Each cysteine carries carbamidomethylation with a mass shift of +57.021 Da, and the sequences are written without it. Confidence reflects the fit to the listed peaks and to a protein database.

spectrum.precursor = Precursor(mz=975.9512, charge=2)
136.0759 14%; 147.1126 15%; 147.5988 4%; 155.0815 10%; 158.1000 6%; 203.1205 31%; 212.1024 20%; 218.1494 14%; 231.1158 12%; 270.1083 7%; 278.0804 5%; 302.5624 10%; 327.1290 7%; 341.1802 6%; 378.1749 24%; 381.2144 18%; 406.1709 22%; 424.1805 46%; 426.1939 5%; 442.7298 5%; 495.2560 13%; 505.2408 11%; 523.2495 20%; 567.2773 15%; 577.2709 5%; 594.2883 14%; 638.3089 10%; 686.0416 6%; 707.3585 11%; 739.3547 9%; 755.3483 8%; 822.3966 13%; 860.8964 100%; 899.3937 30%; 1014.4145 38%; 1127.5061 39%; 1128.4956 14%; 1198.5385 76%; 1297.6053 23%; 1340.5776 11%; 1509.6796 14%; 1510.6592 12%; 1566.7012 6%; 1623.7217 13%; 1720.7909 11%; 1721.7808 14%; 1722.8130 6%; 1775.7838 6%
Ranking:
1) MVPGGPDVALDCTAGEYAK (very strong)
Modified residues: only the fixed ones | Molecular formula: C83H131N21O29S2 | Monoisotopic mass: 1949.8863 Da | Bond coverage: 15 of 18 | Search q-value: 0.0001 | Neutral mass: 1949.888 Da
Fragment ions: 136.0759 immonium Y, 147.1126 y1, 155.0815 internal-PG, 203.1205 a2, 212.1024 internal-PGG, 218.1494 y2, 231.1158 b2, 270.1083 internal-GPD, 327.1290 internal-GGPD, 381.2144 y3, 424.1805 internal-PGGPD, 523.2495 internal-PGGPDV, 567.2773 y5, 638.3089 y6, 739.3547 y7, 755.3483 y14++, 860.8964 y17++, 899.3937 y8, 1014.4145 y9, 1127.5061 y10, 1198.5385 y11, 1297.6053 y12, 1509.6796 y14, 1566.7012 y15, 1623.7217 y16, 1720.7909 y17, 1721.7808 y17 isotope

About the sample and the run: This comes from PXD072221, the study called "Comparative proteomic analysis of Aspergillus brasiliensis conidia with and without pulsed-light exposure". The sample was sourced from Aspergillus brasiliensis CBS 101740. The sample: strain: CBS 101740; material: conidia; treatment: untreated control; dose: 0 J/cm2. Digested with trypsin. Acquisition instrument: Q Exactive HF.